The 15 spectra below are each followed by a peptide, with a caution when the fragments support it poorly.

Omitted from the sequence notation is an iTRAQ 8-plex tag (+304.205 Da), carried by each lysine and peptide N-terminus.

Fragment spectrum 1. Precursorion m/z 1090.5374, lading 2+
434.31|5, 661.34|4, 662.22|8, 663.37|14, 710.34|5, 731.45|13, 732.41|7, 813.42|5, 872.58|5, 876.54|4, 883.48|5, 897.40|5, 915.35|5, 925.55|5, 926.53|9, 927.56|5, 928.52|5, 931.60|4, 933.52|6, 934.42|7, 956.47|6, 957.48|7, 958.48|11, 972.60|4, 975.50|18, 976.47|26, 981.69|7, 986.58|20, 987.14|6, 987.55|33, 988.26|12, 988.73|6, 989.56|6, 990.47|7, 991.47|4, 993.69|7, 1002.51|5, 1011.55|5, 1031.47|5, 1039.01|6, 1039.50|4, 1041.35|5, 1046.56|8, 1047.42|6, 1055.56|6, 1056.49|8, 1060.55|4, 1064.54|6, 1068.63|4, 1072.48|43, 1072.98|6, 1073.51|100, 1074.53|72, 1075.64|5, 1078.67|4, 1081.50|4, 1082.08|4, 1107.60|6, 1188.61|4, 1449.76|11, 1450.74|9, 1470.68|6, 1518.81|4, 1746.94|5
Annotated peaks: y6 (731.45) | y12 (1470.68) | y14 (1746.94) | b1 (434.31) | b3 (710.34) | b9 (1449.76) | y8-H2O (975.50) | y8-NH3 (976.47) | b6-H2O (1056.49) | a5 (883.48) | a6 (1046.56) | y6 M+1 (732.41) | b9 M+1 (1450.74)
Top hit: EFENSYIFDINTIDR, high
Order not fixed by the main ion series: F2-E3, N4-D9, I10-R15

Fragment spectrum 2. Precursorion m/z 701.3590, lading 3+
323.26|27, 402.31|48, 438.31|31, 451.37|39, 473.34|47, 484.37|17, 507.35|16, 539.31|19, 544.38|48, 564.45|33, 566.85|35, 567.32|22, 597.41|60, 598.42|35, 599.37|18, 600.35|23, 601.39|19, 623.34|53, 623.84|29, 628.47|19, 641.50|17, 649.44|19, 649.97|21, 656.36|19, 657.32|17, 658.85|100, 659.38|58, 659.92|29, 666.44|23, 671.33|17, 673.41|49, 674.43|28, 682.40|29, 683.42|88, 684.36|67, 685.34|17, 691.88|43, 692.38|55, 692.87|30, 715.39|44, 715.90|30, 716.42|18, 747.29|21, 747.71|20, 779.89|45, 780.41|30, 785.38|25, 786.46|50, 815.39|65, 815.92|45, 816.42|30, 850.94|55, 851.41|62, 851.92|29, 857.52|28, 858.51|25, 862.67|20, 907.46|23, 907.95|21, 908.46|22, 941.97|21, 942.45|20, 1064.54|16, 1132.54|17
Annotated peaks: y3 (402.31) | y4 (473.34) | y5 (544.38) | y6 (673.41) | y7 (786.46) | y8 (857.52) | b6 (1132.54) | b7^2 (623.34) | b8^2 (658.85) | b9^2 (715.39) | b10^2 (779.89) | b11^2 (815.39) | b12^2 (850.94) | b13^2 (907.46) | y6-NH3 (656.36) | b8-H2O^2 (649.97) | y6 M+1 (674.43)
Top hit: MYEQEM[Oxidation]IAIEAAINR, high
Order not fixed by the main ion series: M1-M6, N14-R15

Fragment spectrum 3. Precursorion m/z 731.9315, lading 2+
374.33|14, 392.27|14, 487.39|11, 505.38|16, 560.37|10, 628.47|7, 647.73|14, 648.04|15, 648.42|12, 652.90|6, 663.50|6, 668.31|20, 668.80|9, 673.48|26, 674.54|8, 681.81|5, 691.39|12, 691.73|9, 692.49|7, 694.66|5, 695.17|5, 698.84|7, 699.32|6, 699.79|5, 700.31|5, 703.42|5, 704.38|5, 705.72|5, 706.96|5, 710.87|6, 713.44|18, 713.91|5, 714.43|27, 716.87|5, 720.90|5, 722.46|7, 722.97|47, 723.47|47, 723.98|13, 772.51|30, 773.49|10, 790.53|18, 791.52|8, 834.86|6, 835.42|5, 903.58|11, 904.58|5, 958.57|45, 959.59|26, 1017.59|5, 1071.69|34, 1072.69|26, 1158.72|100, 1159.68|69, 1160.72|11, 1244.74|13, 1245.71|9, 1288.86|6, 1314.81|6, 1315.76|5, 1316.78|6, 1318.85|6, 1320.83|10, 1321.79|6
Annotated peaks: y5 (560.37) | y7 (772.51) | y8 (958.57) | y9 (1071.69) | b1 (392.27) | b2 (505.38) | b3 (691.39) | b4 (790.53) | b5 (903.58) | b6 (1017.59) | b9 (1288.86) | b2-H2O (487.39) | b8-NH3 (1158.72) | a3 (663.50) | y6 or b3-H2O (673.48) | prec-H2O^2 (722.97) | y7 M+1 (773.49) | b4 M+1 (791.52) | b5 M+1 (904.58) | y8 M+1 (959.59) | y9 M+1 (1072.69) | b8-NH3 M+1 (1159.68)
Top hit: SLWVINSALR, very high
Order not fixed by the main ion series: S7-L9

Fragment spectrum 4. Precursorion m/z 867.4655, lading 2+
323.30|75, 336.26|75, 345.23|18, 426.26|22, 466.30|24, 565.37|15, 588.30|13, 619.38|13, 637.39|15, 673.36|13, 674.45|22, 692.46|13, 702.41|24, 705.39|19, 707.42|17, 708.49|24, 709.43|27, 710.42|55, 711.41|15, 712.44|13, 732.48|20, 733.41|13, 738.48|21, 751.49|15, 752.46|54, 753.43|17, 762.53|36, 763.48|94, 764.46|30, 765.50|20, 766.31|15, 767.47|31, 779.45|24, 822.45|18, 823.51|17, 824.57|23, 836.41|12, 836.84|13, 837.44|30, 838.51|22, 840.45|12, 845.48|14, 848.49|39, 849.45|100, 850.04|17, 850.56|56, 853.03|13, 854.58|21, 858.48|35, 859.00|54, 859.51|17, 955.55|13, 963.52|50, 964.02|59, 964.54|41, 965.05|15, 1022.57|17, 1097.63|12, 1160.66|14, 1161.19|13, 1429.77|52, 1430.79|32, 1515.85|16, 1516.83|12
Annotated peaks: y2 (565.37) | y5 (854.58) | y6 (955.55) | y8 (1097.63) | b3 (637.39) | b4 (708.49) | b5 (779.45) | b8 (1022.57) | y5-NH3 (837.44) | b3-H2O (619.38) | prec-H2O^2 (858.48)
Top hit: SNMAATAAFNK, high
Order not fixed by the main ion series: S1-M3, N10-K11

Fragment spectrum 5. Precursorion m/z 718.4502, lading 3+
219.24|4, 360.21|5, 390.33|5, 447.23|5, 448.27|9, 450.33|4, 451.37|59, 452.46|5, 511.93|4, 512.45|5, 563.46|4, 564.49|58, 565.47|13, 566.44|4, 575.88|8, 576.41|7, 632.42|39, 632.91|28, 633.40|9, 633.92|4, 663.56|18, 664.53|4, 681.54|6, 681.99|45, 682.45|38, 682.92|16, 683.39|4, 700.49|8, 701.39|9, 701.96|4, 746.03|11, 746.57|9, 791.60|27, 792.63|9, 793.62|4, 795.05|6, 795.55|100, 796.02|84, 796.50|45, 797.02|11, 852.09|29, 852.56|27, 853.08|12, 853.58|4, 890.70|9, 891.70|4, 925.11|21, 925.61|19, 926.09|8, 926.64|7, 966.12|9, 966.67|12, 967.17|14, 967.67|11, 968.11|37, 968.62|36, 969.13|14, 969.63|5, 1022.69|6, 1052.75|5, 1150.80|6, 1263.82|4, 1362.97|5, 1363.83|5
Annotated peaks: y1 (451.37) | y2 (564.49) | y3 (663.56) | y4 (791.60) | y5 (890.70) | b6 (1022.69) | b6^2 (511.93) | b7 (1150.80) | b7^2 (575.88) | b8 (1263.82) | b8^2 (632.42) | b9 (1362.97) | b9^2 (681.99) | b10^2 (746.03) | b11^2 (795.55) | b12^2 (852.09) | a1 (390.33) | y1 M+1 (452.46) | y2 M+1 (565.47) | y3 M+1 (664.53) | y4 M+1 (792.63) | y5 M+1 (891.70) | b9 M+1 (1363.83)
Top hit: LSQYLIQLVQVLK, low or LSQYLLQLVQVLK, low
Leucine and isoleucine cannot be told apart here.

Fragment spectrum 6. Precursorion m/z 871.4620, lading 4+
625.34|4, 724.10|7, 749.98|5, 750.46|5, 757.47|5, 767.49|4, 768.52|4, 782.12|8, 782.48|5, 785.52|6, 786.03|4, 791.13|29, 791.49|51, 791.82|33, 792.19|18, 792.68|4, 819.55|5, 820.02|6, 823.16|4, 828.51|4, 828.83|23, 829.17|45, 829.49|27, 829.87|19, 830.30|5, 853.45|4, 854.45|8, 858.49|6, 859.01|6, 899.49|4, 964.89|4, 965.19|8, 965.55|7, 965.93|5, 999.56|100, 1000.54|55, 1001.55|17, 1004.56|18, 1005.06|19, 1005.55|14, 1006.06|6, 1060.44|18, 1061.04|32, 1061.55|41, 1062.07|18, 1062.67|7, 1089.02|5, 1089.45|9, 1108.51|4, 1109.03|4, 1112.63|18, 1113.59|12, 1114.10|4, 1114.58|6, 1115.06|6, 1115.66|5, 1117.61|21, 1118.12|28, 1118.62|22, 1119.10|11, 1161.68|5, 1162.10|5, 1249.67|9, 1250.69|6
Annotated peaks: y8 (999.56) | y9 (1112.63) | y10 (1249.67) | b11^2 (1004.56) | b12^2 (1061.55) | b13^2 (1117.61) | b14^3 (791.49) | y20^3 or b15^3 (829.17) | y8 M+1 (1000.54) | y9 M+1 (1113.59) | y10 M+1 (1250.69)
Top hit: FNKEQQNAFYEILHLPNLNEEQR, high
Order not fixed by the main ion series: F1-E11, P16-R23

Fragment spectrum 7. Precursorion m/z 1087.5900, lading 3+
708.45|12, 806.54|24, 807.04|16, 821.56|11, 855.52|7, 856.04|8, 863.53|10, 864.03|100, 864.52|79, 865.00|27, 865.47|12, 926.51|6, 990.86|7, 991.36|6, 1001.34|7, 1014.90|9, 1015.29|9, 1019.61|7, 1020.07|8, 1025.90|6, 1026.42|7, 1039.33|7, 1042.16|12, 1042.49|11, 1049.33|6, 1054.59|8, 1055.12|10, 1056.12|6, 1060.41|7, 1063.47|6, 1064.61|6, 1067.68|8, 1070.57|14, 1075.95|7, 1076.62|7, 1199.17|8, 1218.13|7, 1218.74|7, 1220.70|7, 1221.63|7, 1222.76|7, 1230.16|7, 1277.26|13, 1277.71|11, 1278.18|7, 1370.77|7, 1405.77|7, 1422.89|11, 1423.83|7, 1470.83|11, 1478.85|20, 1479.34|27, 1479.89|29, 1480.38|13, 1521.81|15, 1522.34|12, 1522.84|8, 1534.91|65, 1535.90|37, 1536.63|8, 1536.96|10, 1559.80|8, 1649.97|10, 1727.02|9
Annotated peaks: y4 (708.45) | y5 (821.56) | y12 (1534.91) | y13 (1649.97) | y17^2 (1199.17) | b5 (864.52) | b7 (1064.61) | b9^2 (806.54) | b10 (1727.02) | b10^2 (864.03) | b13^2 (1020.07) | b17^2 (1220.70) | b18^2 (1277.26) | b21^2 (1405.77) | b8-H2O (1478.85) | b8-NH3 (1479.89) | b14-H2O^2 (1054.59) | y12 M+1 (1535.90)
Top hit: NGFIQSLKDDPSQSTNVLGEAK, high
Order not fixed by the main ion series: N1-Q5, S6-L7, K8-D9, P11-Q13, S14-V17, G19-A21

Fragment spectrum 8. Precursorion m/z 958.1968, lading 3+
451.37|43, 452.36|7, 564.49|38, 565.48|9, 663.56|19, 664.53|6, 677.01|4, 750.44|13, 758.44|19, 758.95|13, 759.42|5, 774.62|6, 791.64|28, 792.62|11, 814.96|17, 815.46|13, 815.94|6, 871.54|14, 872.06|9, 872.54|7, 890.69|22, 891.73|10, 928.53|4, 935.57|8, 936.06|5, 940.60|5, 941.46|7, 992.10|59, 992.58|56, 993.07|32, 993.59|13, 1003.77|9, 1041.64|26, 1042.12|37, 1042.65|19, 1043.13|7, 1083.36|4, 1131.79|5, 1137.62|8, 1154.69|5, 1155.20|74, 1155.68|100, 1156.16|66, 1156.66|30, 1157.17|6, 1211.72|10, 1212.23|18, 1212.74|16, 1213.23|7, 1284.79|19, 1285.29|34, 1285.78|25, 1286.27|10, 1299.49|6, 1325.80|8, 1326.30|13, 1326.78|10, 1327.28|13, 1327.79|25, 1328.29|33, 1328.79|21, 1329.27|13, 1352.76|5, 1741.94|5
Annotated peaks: y1 (451.37) | y2 (564.49) | y3 (663.56) | y4 (791.64) | y5 (890.69) | y6 (1003.77) | y7 (1131.79) | b7 (1137.62) | b9 (1352.76) | b9^2 (677.01) | b10^2 (758.44) | b11^2 (814.96) | b12 (1741.94) | b12^2 (871.54) | b13^2 (935.57) | b14^2 (992.10) | b15^2 (1041.64) | y4-NH3 (774.62) | y17^2 or b17^2 (1155.20) | b18^2 or y18-H2O^2 (1211.72) | y1 M+1 (452.36) | y2 M+1 (565.48) | y3 M+1 (664.53) | y4 M+1 (792.62) | y5 M+1 (891.73)
Top hit: QMSDEELSQYLLQLVQVLK, very high
Order not fixed by the main ion series: Q1-L7, S8-Q9

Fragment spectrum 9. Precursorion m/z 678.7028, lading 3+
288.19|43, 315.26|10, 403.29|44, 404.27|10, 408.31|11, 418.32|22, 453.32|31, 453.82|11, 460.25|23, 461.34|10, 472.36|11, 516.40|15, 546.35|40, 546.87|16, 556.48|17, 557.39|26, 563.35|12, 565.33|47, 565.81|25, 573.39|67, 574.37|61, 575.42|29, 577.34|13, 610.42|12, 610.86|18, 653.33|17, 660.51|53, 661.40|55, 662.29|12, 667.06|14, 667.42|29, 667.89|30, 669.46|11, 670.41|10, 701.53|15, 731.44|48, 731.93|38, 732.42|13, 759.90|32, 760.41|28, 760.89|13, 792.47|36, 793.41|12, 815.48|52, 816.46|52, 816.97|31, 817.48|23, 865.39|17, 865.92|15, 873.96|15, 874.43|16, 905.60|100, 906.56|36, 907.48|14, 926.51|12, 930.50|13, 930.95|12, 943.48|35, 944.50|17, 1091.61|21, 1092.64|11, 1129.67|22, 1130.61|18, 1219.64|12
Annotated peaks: y2 (288.19) | y3 (403.29) | y4 (516.40) | y5 (573.39) | y6 (701.53) | y7 (815.48) | y7^2 (408.31) | y8 (943.48) | y8^2 (472.36) | y9 (1129.67) | y9^2 (565.33) | b1 (418.32) | b4 (792.47) | b5 (905.60) | b6 (1091.61) | b7 (1219.64) | b7^2 (610.42) | b8^2 (667.42) | b9^2 (731.44) | b10^2 (759.90) | b11^2 (816.46) | b12^2 (873.96) | b13^2 (930.50) | y8-NH3 (926.51) | y3 M+1 (404.27) | b4 M+1 (793.41) | b5 M+1 (906.56) | y8 M+1 (944.50) | b6 M+1 (1092.64) | y9 M+1 (1130.61)
Top hit: IMENIWQNQGLDLR, very high
Order not fixed by the main ion series: M2-N4

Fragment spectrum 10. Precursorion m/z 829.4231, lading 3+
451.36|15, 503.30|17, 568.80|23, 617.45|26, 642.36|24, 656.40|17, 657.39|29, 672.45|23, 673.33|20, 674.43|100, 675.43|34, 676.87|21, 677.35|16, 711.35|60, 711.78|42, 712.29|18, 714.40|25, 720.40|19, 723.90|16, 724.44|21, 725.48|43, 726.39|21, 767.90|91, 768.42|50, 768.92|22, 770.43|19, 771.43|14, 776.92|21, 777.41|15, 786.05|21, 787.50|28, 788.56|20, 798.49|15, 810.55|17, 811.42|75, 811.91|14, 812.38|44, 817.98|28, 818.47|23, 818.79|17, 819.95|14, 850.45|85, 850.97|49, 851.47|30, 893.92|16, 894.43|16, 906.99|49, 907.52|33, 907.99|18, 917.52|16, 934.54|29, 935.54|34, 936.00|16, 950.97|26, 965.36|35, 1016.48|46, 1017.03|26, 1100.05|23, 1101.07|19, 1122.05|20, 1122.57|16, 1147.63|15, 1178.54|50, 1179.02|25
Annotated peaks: y4 (503.30) | y5 (617.45) | y6 (674.43) | y7 (787.50) | y8 (934.54) | b5 (894.43) | b9^2 (676.87) | b10^2 (720.40) | b11^2 (776.92) | b12^2 (850.45) | b13^2 (906.99) | b14^2 (935.54) | b17^2 (1100.05) | y6-H2O (656.40) | y6-NH3 (657.39) | y7-NH3 (770.43) | b10-H2O^2 (711.35) | b11-H2O^2 (767.90) | y8-NH3 or y16-H2O^2 (917.52) | y6 M+1 (675.43)
Top hit: SQDQMTEDLSLFLGNNTIR, high
Order not fixed by the main ion series: S1-M5, T6-L9, N16-T17, I18-R19

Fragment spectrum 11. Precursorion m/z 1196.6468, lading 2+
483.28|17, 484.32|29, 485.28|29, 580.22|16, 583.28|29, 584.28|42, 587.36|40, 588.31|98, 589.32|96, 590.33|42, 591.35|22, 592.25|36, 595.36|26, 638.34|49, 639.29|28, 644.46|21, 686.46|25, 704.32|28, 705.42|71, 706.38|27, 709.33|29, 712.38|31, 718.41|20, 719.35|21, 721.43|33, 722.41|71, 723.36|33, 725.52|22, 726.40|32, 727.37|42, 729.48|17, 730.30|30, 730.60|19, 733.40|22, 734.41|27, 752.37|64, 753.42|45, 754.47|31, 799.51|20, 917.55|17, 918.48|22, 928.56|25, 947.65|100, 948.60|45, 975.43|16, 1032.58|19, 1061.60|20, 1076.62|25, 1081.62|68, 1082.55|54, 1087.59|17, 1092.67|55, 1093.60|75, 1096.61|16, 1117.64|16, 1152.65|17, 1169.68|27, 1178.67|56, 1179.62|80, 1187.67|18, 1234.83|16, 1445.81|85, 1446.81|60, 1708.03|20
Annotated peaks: y6 (947.65) | y7 (1076.62) | y9 (1234.83) | b3 (686.46) | b4 (799.51) | b5 (928.56) | b10 (1445.81) | prec-H2O^2 (1187.67) | y6 M+1 (948.60) | b10 M+1 (1446.81)
Top hit: MHILEETSAEPSLQAK, high
Order not fixed by the main ion series: M1-I3, E6-T7, S8-A9, P11-K16

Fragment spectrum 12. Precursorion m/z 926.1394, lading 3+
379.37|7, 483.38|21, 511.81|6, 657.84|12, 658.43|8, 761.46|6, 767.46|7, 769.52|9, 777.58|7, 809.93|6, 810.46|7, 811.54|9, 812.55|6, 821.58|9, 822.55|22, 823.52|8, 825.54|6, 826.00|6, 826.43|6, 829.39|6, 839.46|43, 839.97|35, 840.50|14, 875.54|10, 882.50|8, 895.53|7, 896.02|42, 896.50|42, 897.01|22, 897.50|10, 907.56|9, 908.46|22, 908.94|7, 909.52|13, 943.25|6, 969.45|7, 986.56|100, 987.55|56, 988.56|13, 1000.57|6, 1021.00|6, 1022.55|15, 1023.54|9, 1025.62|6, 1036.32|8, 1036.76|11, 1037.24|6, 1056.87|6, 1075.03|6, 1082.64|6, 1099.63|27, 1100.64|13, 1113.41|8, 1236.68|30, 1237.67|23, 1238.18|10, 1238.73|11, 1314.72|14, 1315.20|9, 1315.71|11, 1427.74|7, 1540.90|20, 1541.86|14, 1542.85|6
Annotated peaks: y8 (986.56) | y9 (1099.63) | y10 (1236.68) | b5 (875.54) | b6 (1022.55) | b6^2 (511.81) | b8 (1314.72) | b8^2 (657.84) | b9 (1427.74) | b10 (1540.90) | b11^2 (839.46) | b12^2 (896.02) | y8-NH3 (969.45) | y9-NH3 (1082.64) | y8 M+1 (987.55) | b6 M+1 (1023.54) | y9 M+1 (1100.64) | b10 M+1 (1541.86)
Top hit: EQQNAFYEILHLPNLTEEQR, high
Order not fixed by the main ion series: E1-A5, Y7-E8, P13-R20

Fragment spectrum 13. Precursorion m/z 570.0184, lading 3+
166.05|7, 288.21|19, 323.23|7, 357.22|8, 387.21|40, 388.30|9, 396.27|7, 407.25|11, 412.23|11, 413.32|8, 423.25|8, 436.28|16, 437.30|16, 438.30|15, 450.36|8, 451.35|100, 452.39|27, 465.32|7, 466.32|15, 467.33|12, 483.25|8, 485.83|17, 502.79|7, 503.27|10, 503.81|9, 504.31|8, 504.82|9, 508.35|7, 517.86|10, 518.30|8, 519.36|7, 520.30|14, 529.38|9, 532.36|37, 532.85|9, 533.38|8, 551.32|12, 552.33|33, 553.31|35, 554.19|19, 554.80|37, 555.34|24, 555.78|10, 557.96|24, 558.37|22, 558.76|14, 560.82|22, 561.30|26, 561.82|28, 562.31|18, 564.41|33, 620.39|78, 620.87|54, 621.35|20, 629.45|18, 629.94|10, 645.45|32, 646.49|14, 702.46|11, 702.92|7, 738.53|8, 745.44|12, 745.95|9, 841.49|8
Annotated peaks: y1 (451.35) | y2 (564.41) | y4 (738.53) | b5 (841.49) | b6^2 (485.83) | b7^2 (529.38) | b9^2 (629.45) | b9-H2O^2 (620.39) | b2 or y7^2 (532.36) | b3 or y9^2 (645.45) | y1 M+1 (452.39)
Top hit: NILPVESSLK, high
Order not fixed by the main ion series: N1-V5

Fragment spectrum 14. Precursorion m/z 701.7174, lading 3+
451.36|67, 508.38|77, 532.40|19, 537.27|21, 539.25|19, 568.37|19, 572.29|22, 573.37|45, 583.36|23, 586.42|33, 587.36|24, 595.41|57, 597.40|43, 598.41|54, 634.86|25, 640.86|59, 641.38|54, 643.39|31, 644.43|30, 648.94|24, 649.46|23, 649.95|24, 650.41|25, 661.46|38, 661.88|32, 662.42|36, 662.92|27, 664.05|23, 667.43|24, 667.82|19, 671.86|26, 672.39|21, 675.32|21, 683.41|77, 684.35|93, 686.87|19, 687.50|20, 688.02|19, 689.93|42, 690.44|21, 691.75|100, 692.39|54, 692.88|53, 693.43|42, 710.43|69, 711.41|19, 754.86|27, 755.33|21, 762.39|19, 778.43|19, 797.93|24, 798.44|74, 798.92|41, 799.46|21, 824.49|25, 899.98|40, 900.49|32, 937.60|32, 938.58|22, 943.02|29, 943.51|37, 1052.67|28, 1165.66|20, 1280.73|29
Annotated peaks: y1 (451.36) | y2 (508.38) | y3 (595.41) | y4 (710.43) | b2 (532.40) | b3 (661.46) | b4 (824.49) | b5 (937.60) | b6 (1052.67) | b7 (1165.66) | b7^2 (583.36) | b8 (1280.73) | b10^2 (754.86) | b11^2 (798.44) | b3-H2O (643.39) | b8^2 or y9^2 (640.86) | y4 M+1 (711.41)
Top hit: QVEYLDLDLDSGK, very high
Order not fixed by the main ion series: Q1-V2

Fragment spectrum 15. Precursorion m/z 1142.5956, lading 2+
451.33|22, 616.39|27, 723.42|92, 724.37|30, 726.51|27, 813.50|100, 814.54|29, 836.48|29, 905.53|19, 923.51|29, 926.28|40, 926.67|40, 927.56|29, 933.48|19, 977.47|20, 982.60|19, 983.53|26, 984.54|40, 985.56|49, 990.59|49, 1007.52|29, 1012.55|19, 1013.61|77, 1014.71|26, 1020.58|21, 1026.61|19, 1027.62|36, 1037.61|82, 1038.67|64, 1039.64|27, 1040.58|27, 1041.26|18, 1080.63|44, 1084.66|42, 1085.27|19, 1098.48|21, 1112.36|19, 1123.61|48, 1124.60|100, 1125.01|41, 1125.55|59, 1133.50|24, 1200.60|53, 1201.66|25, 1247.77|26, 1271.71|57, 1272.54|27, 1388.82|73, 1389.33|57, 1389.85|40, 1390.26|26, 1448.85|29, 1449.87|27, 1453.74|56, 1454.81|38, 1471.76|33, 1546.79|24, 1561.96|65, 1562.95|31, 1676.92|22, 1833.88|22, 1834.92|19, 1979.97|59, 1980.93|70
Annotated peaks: y3 (726.51) | y4 (813.50) | y5 (926.67) | y6 (1013.61) | y7 (1084.66) | y8 (1247.77) | y10 (1448.85) | y11 (1561.96) | y12 (1676.92) | b4 (723.42) | b5 (836.48) | b6 (923.51) | b7 (1037.61) | b8 (1200.60) | b9 (1271.71) | b11 (1471.76) | b14 (1833.88) | b6-H2O (905.53) | b7-NH3 (1020.58) | b11-H2O (1453.74) | y1 or a2 (451.33) | prec-H2O^2 (1133.50) | b4 M+1 (724.37) | y4 M+1 (814.54) | y5 M+1 (927.56) | y6 M+1 (1014.71) | b7 M+1 (1038.67) | b8 M+1 (1201.66) | b9 M+1 (1272.54) | y10 M+1 (1449.87) | b11-H2O M+1 (1454.81) | y11 M+1 (1562.95) | b14 M+1 (1834.92)
Top hit: SSEDLSNYASISFQK, very high
Order not fixed by the main ion series: S1-E3, F13-Q14

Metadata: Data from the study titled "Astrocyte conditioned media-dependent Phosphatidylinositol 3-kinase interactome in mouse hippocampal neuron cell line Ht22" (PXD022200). In terms of species, the sample is from Mus musculus. The study asks which proteins bind neuronal PI3K in response to astrocyte-secreted signals. Sample conditions: strain: Ht22; material: cells; extract: PI3K p85 immunoprecipitate; mixed channels: astrocyte conditioned media x3, cell-free media x3, blocking-peptide negative control. Cleavage enzyme: trypsin. Which instrument and fragmentation? Orbitrap Fusion and CID. Low-resolution MS/MS; allow 0.5 m/z on fragment masses.